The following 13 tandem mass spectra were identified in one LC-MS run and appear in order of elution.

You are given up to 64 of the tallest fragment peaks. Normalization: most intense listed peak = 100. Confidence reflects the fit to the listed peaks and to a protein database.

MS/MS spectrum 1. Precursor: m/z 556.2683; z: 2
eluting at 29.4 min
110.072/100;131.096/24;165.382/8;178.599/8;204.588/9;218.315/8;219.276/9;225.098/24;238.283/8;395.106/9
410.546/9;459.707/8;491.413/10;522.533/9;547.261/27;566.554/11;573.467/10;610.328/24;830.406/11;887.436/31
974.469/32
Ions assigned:
* 610.328 = y6
* 830.406 = y8
* 887.436 = y9
* 974.469 = y10
* 225.098 = b2
* 547.261 = precursor-H2O++
* 110.072 = Imm-H
Candidate: HSGGYPPSGPR
Confidence in the match: fairly high, 90%

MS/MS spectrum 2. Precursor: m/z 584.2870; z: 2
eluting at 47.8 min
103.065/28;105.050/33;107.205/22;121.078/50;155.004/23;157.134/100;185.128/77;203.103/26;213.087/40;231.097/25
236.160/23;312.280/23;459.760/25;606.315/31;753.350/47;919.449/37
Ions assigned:
* 606.315 = y6
* 753.350 = y7
* 185.128 = b2
* 919.449 = y9-CH4SO
* 157.134 = a2
* 203.103 = TE-CO internal
* 213.087 = TE-H2O internal
* 231.097 = TE internal
Candidate: AITEM[Oxidation]SGVTSR
Confidence in the match: fairly high, 90%

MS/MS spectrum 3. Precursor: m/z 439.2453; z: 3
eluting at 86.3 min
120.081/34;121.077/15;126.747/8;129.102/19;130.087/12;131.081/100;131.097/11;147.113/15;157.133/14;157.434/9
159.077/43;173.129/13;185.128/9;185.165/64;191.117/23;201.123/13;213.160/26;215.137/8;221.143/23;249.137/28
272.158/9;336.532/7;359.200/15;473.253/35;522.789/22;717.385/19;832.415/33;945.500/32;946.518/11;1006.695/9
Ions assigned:
* 147.113 = y1
* 717.385 = y6
* 359.200 = y6++
* 832.415 = y7
* 945.500 = y8
* 473.253 = y8++
* 522.789 = y9++
* 159.077 = b2
* 272.158 = b3
* 129.102 = y1-H2O
* 130.087 = y1-NH3
* 131.081 = a2
* 157.133 = AL-CO internal
* 185.128 = AL internal
* 185.165 = LV-CO internal
* 213.160 = LV internal
Candidate: SALVLDADRVEK
Confidence in the match: high, 99%

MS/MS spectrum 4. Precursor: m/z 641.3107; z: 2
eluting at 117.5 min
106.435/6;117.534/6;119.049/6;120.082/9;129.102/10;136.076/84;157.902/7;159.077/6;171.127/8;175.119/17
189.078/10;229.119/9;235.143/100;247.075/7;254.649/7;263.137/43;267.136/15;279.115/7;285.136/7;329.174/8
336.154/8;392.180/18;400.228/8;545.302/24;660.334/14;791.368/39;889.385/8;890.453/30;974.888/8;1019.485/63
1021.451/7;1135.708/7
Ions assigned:
* 175.119 = y1
* 545.302 = y4
* 660.334 = y5
* 791.368 = y6
* 890.453 = y7
* 1019.485 = y8
* 263.137 = b2
* 392.180 = b3
* 235.143 = a2
* 229.119 = VE internal
* 247.075 = MD internal
* 136.076 = Imm-Y
Candidate: YVEVMDLQER
Confidence in the match: high, 99%

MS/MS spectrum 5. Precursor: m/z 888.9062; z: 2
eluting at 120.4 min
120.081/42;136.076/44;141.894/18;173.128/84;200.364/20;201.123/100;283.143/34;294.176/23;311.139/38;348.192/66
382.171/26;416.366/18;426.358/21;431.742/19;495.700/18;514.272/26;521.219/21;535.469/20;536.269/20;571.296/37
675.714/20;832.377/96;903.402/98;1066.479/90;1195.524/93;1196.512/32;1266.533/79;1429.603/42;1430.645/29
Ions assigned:
* 514.272 = y5
* 571.296 = y6
* 832.377 = y8
* 903.402 = y9
* 1066.479 = y10
* 1195.524 = y11
* 1266.533 = y12
* 1429.603 = y13
* 201.123 = b2
* 348.192 = b3
* 173.128 = a2
* 283.143 = FY-CO internal
* 311.139 = FY internal
* 120.081 = Imm-F
* 136.076 = Imm-Y
Candidate: TVFYAEYAC[Carbamidomethyl]TGPGANR
Confidence in the match: high, 99%

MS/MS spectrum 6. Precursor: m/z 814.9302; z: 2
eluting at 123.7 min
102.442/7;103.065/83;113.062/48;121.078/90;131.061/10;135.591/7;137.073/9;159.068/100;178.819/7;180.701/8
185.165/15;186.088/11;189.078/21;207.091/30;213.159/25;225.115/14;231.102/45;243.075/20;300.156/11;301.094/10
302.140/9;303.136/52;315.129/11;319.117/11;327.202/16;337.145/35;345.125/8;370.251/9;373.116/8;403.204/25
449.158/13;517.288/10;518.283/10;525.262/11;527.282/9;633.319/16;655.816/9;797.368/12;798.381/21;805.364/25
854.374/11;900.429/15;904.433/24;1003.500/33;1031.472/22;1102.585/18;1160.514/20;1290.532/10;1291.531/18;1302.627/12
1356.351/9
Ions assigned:
* 805.364 = y7
* 904.433 = y8
* 1003.500 = y9
* 1102.585 = y10
* 213.159 = b2
* 327.202 = b3
* 527.282 = b5
* 185.165 = a2
Candidate: VLNAEVVVNDSDNIK
Confidence in the match: fairly high, 90%

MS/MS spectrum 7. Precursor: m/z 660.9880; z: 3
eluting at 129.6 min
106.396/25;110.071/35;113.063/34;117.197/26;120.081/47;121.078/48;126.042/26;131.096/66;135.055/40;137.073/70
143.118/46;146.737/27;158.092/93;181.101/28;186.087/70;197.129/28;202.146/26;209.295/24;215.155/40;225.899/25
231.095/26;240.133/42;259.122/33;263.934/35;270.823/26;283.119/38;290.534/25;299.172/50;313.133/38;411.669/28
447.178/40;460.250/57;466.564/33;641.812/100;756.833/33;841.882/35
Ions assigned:
* 460.250 = y4
* 641.812 = y12++
* 756.833 = y14++
* 841.882 = y16++
* 186.087 = b2
* 299.172 = b3
* 158.092 = a2
* 110.071 = Imm-H
Candidate: NALGLDDPDAAAM[Oxidation]HIEVGR
Confidence in the match: fairly high, 90%

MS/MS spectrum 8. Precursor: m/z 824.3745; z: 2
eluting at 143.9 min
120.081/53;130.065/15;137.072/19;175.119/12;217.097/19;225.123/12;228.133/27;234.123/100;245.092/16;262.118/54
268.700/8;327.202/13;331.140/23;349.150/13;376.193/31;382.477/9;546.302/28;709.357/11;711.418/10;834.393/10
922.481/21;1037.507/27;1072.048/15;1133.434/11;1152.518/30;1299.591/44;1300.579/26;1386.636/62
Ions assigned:
* 175.119 = y1
* 376.193 = y3
* 546.302 = y5
* 709.357 = y6
* 922.481 = y8
* 1037.507 = y9
* 1152.518 = y10
* 1299.591 = y11
* 1386.636 = y12
* 262.118 = b2
* 349.150 = b3
* 245.092 = b2-NH3
* 331.140 = b3-H2O
* 234.123 = a2
* 120.081 = Imm-F
Candidate: NFSFDDVNYGISNR
Confidence in the match: high, 99%

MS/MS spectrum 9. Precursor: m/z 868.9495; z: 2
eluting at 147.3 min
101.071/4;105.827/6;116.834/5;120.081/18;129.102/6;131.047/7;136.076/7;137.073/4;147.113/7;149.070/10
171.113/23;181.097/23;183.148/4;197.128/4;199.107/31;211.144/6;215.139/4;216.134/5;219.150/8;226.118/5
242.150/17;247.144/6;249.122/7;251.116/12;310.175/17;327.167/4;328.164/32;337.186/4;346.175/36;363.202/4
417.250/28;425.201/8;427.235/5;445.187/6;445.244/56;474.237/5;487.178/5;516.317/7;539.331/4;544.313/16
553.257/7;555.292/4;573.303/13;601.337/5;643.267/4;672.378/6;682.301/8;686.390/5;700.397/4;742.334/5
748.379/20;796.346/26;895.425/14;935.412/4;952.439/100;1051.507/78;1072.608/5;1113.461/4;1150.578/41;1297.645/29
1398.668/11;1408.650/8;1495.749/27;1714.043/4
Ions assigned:
* 147.113 = y1
* 310.175 = y2
* 425.201 = y3
* 553.257 = y4
* 682.301 = y5
* 796.346 = y6
* 895.425 = y7
* 952.439 = y8
* 1051.507 = y9
* 1150.578 = y10
* 1297.645 = y11
* 1398.668 = y12
* 1495.749 = y13
* 748.379 = y13++
* 242.150 = b3
* 686.390 = b7
* 129.102 = y1-H2O
* 935.412 = y8-NH3
* 101.071 = a2
* 171.113 = PT-CO internal
* 181.097 = PT-H2O internal
* 183.148 = IP-CO internal
* 199.107 = PT internal
* 211.144 = IP internal
* 219.150 = FV-CO internal
* 247.144 = FV internal
* 249.122 = TF internal
* 328.164 = PTF-H2O internal
* 346.175 = PTF internal
* 445.244 = PTFV internal
* 487.178 = NEQD internal
* 544.313 = PTFVV internal
* 601.337 = PTFVVG internal
* 120.081 = Imm-F
* 136.076 = Imm-Y
Candidate: GAIPTFVVGVNEQDYK
Confidence in the match: high, 99%

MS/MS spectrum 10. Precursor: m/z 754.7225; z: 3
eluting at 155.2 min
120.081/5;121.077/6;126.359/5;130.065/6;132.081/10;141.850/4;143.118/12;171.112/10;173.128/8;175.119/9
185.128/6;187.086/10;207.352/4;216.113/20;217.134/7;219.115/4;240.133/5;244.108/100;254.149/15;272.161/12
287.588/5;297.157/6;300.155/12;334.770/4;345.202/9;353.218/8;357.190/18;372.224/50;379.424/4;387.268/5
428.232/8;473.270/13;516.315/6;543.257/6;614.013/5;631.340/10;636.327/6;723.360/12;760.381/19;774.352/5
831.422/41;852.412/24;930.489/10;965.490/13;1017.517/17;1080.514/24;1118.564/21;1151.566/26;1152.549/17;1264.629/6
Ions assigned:
* 175.119 = y1
* 387.268 = y3
* 516.315 = y4
* 631.340 = y5
* 760.381 = y6
* 831.422 = y7
* 930.489 = y8
* 1017.517 = y9
* 1118.564 = y10
* 171.112 = b2
* 272.161 = b3
* 254.149 = b3-H2O
* 353.218 = b4-H2O
* 143.118 = a2
* 300.155 = VAE internal
Candidate: GLTVSEVTGSNVTSVAEDEVLR
Confidence in the match: high, 99%
Apparently also in the isolation window: GWIADIESYTPGAK (2+), giving b2 244.108, b3 357.190, y4 372.224, y5 473.270, b5 543.257, y7 723.360, y8 852.412, y9 965.490, y10 1080.514

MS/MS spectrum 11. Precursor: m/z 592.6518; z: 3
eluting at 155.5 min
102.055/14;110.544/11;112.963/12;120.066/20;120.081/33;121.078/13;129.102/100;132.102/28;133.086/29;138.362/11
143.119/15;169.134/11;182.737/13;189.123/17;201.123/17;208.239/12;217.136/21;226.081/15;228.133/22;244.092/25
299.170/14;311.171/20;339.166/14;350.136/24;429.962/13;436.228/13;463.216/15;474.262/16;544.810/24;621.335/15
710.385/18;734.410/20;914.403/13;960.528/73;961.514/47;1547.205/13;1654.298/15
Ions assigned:
* 474.262 = y4
* 621.335 = y5
* 311.171 = y5++
* 734.410 = y6
* 960.528 = y8
* 544.810 = y9++
* 710.385 = y12++
* 244.092 = b2
* 226.081 = b2-H2O
* 339.166 = b3-H2O
* 102.055 = a1
* 120.081 = Imm-F
Candidate: ENIMSLKPELFEGLR
Confidence in the match: high, 99%

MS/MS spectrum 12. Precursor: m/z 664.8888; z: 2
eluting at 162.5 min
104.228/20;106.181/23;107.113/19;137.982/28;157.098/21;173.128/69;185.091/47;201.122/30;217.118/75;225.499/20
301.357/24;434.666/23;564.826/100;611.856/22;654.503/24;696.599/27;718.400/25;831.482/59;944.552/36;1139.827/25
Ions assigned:
* 718.400 = y6
* 831.482 = y7
* 944.552 = y8
* 564.826 = y10++
* 201.122 = b2
* 173.128 = a2
* 157.098 = PS-CO internal
* 185.091 = PS internal
Candidate: SIPSILELESLK
Confidence in the match: fairly high, 90%

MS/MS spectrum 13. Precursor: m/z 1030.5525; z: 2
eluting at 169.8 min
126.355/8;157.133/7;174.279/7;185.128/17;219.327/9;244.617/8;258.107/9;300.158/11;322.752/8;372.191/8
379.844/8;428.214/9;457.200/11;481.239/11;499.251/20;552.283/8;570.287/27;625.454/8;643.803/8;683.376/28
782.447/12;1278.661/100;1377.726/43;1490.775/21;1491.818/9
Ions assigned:
* 1278.661 = y12
* 1377.726 = y13
* 185.128 = b2
* 499.251 = b6
* 570.287 = b7
* 683.376 = b8
* 782.447 = b9
* 481.239 = b6-H2O
* 552.283 = b7-H2O
* 157.133 = a2
* 258.107 = ADA internal
* 300.158 = LAD internal
Candidate: ALADAGAIVPTSFEGLEATVK
Confidence in the match: fairly high, 90%

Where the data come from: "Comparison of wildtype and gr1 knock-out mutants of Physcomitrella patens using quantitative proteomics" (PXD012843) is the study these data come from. The sample originates from Physcomitrium patens. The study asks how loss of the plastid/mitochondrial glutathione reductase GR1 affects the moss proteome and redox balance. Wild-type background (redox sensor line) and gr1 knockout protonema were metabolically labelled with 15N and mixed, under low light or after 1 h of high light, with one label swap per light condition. Sample details: material: protonema; treatment: low light; mixed genotypes: wild type background (plastid roGFP2 sensor line) and gr1 knockout. Enzymatic digestion was performed using trypsin. Fragmentation was carried out by HCD, with Q Exactive as the instrument.